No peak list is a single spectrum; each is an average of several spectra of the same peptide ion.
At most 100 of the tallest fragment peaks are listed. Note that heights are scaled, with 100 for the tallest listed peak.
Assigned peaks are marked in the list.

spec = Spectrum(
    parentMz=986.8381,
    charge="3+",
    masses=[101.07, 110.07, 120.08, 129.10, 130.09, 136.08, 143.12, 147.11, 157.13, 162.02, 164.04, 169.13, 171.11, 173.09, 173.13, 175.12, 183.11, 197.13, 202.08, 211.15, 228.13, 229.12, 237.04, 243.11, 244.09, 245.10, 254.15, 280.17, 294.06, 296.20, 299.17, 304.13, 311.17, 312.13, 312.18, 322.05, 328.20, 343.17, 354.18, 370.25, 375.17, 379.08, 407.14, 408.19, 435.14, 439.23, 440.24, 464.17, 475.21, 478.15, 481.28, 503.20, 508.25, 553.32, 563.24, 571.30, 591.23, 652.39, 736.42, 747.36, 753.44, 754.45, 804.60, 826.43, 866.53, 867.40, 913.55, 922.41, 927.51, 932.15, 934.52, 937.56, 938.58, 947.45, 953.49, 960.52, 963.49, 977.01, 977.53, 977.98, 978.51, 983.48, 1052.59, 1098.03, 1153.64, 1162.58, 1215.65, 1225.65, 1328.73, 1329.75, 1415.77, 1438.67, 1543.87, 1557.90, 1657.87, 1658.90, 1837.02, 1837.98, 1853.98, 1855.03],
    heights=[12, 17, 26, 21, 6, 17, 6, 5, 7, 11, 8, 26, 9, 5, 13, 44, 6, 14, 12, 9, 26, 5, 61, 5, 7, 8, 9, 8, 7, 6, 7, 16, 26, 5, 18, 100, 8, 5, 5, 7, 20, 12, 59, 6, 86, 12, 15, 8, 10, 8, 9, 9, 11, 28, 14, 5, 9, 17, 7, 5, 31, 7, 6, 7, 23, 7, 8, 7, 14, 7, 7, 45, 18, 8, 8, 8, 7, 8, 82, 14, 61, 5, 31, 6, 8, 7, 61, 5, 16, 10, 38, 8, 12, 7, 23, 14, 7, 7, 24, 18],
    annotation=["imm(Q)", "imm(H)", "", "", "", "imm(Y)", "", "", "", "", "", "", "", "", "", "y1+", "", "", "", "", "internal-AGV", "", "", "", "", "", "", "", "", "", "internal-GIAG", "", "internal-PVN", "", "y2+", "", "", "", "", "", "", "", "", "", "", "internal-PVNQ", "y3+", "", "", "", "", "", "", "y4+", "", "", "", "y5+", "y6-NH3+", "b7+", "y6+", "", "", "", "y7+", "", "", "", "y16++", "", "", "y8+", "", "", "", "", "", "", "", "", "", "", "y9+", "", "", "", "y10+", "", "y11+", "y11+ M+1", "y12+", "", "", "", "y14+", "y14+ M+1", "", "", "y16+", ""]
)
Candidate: M[Oxidation]C[Carbamidomethyl]GIVGIAGVMPVNQSIYDALTVLQHR 75% / MC[Carbamidomethyl]GIVGIAGVM[Oxidation]PVNQSIYDALTVLQHR 25%
Taxon: Escherichia coli

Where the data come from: Source species: Escherichia coli. Fragment ions were generated by HCD.